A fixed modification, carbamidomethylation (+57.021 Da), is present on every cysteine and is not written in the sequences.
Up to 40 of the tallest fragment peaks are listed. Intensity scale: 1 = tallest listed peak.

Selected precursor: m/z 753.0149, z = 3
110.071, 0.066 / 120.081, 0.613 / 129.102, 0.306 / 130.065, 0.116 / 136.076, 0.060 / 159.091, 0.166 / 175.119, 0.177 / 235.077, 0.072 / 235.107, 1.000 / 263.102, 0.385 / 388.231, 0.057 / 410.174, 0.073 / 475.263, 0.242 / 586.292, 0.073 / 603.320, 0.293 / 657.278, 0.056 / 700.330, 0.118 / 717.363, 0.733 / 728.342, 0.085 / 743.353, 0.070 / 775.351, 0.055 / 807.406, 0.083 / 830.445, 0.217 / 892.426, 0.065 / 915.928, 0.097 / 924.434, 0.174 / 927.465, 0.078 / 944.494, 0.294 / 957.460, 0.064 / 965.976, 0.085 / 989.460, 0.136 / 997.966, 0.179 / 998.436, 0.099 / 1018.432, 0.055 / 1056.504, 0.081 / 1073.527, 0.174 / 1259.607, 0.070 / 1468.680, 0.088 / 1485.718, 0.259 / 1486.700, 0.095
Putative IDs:
#1 DFFSM(+15.99)KPEWENLNQSNVR (99%)
Formula: C99H145N27O32S
Theoretical neutral mass: 2256.0270 Da
Explained intensity: 86%
Bonds covered: 13 of 17
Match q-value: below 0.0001
Annotated peaks:
mz,ion
175.119,y1
388.231,y3
475.263,y4
603.320,y5
717.363,y6
830.445,y7
944.494,y8
1073.527,y9
1259.607,y10
1485.718,y12
743.353,y12²⁺
807.406,y13²⁺
924.434,y15²⁺
997.966,y16²⁺
263.102,b2
410.174,b3
998.436,b8
657.278,b10²⁺
586.292,y5-NH3
700.330,y6-NH3
927.465,y8-NH3
1056.504,y9-NH3
1468.680,y12-NH3
915.928,y15-NH3²⁺
965.976,y16-CH4SO²⁺
989.460,y16-NH3²⁺
235.107,a2
120.081,imm. F
159.091,imm. W

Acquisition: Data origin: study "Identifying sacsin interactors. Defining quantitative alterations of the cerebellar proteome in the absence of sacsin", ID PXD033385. Organisms in this study: Homo sapiens and Mus musculus. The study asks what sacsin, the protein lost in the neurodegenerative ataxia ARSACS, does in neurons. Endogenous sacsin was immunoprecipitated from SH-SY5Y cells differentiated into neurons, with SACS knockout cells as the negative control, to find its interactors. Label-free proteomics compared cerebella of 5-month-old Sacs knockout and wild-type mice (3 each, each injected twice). Mouse cerebellum lysed in 8 M urea, in-solution trypsin digestion, label-free nLC-ESI-MS/MS on Orbitrap Exploris 480; sacsin immunoprecipitation eluates from differentiated SH-SY5Y cells analysed on Q Exactive HF. Enzyme used for proteolysis: trypsin. Acquired with HCD fragmentation.